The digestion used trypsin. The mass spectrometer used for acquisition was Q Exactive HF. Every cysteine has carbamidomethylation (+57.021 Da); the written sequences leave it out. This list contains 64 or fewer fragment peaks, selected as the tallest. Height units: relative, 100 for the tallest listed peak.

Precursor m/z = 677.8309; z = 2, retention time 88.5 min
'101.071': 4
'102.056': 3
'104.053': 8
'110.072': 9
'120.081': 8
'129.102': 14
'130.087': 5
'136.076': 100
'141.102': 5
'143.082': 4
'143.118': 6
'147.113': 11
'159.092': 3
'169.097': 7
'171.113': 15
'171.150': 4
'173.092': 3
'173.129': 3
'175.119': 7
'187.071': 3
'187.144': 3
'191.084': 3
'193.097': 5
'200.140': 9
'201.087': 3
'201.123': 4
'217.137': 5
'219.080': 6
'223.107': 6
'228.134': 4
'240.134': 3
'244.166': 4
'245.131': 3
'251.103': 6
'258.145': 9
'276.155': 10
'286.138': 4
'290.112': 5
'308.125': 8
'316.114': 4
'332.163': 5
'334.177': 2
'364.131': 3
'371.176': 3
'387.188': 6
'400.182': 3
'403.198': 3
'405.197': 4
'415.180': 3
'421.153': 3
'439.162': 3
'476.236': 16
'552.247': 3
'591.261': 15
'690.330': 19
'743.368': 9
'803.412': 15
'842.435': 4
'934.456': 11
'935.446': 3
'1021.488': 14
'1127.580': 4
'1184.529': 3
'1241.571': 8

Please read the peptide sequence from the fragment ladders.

For the precursor at m/z 677.8309 in charge state 2+, the neutral mass is 1353.647 Da.

For the y series, read from the C-terminus and start from water plus a proton (19.018):
y1 147.113: +128.095 = K
y2 276.155: +129.042 = E
y3 405.197: +129.042 = E
y4 476.236: +71.039 = A
y5 591.261: +115.025 = D
y6 690.330: +99.069 = V
y7 803.412: +113.082 = L/I
y8 934.456: +131.044 = M
y9 1021.488: +87.032 = S
y11 1241.571: +220.083 = a gap that could be G + Y
Going from the last y ion to the whole peptide (MH+): 113.08 = L/I

The b ladder begins at 1.007 (a proton) and is read from the N-terminus:
b2 171.113: +170.106 = a gap that could be A + V, or G + L/I
b3 334.177: +163.064 = Y
b5 552.247: +218.070 = a gap that could be A + M(+15.99), or M + S

Given the precursor mass, the b ion at 171.113 and the y ion at 1241.571 break bonds that are 57.02 apart: G

This spectrum was matched to IGYSMIVDAEEK, which has a computed mass of 1353.649 Da. Telling L from I takes more than these masses.

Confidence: 99%
Assignments: immonium Y at 136.08, y6 at 690.33, y4 at 476.24, b2 at 171.11, y5 at 591.26, y7 at 803.41, y9 at 1021.49, y1-H2O at 129.10, y8 at 934.46, y1 at 147.11, y2 at 276.16, y2-H2O at 258.15, internal-GYS at 308.13, immonium M at 104.05, y11 at 1241.57, internal-SM at 219.08, internal-YS-CO at 223.11, a2 at 143.12, y3-H2O at 387.19, internal-YS at 251.10, internal-GYS-H2O at 290.11, internal-SMI at 332.16, internal-MI-CO at 217.14, y1-NH3 at 130.09, internal-VDA at 286.14, y3 at 405.20, internal-DAE at 316.11, immonium E at 102.06, b4-H2O at 403.20, internal-DA at 187.07, internal-AE-CO at 173.09, internal-SM-CO at 191.08, b5 at 552.25, internal-VDAE at 415.18, internal-AE at 201.09, internal-MI at 245.13, internal-GYSM at 439.16, b3 at 334.18